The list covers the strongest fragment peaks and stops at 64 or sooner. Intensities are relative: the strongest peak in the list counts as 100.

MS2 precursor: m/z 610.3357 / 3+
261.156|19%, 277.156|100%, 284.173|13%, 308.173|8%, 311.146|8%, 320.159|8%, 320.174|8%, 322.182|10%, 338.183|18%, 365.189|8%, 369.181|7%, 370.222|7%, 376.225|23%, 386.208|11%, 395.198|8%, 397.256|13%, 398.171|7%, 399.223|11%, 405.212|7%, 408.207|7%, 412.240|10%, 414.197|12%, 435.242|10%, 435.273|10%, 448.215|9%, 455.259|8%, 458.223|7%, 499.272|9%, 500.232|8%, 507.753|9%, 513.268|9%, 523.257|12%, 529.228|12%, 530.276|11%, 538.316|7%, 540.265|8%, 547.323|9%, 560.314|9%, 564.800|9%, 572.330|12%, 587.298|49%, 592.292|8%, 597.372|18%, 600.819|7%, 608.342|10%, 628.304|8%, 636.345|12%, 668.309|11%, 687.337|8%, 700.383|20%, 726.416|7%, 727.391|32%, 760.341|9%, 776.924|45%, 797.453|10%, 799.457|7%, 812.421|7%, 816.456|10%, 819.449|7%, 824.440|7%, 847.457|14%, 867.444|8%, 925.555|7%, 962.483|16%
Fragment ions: {"284.173": "y2", "397.256": "y3", "597.372": "y5", "726.416": "y6", "797.453": "y7", "399.223": "y7^2+", "925.555": "y8", "727.391": "y14^2+", "776.924": "y15^2+", "277.156": "b2", "376.225": "b3", "320.159": "YVG internal"}
Best hit: LYVGAGEVDKAESILHK
ID confidence: 99%
Precursor mass error: +6.7 ppm
Intensity explained: 35%
Cleavages seen: 8 of 16
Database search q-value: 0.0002

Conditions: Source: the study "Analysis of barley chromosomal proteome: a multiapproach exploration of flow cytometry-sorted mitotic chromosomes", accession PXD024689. The sample was taken from Hordeum vulgare. Recorded for this sample: strain: Morex. The peptides come from proteins digested with trypsin. Instrument used: maXis.